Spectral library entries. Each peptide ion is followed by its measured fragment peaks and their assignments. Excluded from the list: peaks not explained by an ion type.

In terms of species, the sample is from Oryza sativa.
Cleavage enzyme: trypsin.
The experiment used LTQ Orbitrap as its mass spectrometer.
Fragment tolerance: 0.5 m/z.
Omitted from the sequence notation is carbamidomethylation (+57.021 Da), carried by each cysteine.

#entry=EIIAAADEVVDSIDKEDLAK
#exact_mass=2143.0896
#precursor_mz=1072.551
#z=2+
[1018.48] 100 = y9
[1133.54] 44 = y10
[1232.58] 42 = y11
[703.53] 40 = y6
[1331.67] 36 = y12
[1019.54] 34 = y9 13C
[951.87] 34 = y18^2+
[1646.79] 32 = y15
[1460.68] 28 = y13
[1575.88] 27 = y14
[1134.37] 25 = y10 13C
[895.21] 24 = y17^2+
[859.65] 23 = y16^2+
[912.35] 21 = b9
[1461.68] 17 = y13 13C
[731.17] 16 = y13^2+
[1233.63] 16 = y11 13C
[1699.82] 12 = y16-H2O
[1332.70] 11 = y12 13C
[813.26] 11 = b8
[1647.74] 11 = y15 13C
[1926.87] 11 = b18
[913.39] 10 = b9 13C
[480.16] 9 = b5-H2O
[1442.65] 9 = y13-H2O
[818.55] 9 = y7
[1795.88] 8 = b17-H2O
[1214.54] 8 = y11-H2O
[795.35] 8 = b8-H2O
[1576.99] 8 = y14 13C
[931.46] 7 = y8
[1698.76] 7 = b16
[788.51] 6 = y14^2+
Conf.: high

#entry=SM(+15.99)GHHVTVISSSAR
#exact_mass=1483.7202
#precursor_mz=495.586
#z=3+
[433.41] 100 = b8^2+
[507.21] 95 = y5
[620.32] 60 = y6
[424.26] 49 = b8-H2O^2+
[420.28] 42 = y4
[626.03] 29 = y12^2+
[383.62] 25 = b7^2+
[333.28] 24 = y3 or b6^2+
[865.37] 24 = b8
[533.28] 20 = b10^2+
[719.42] 20 = y7
[508.31] 18 = y5 13C
[866.47] 11 = b8 13C
[566.15] 11 = b5
[621.42] 10 = y6 13C
[766.41] 9 = b7
[411.14] 8 = b4-H2O or y8^2+
[576.73] 7 = b11^2+
[720.52] 6 = y7 13C
[421.13] 6 = y4 13C
Conf.: high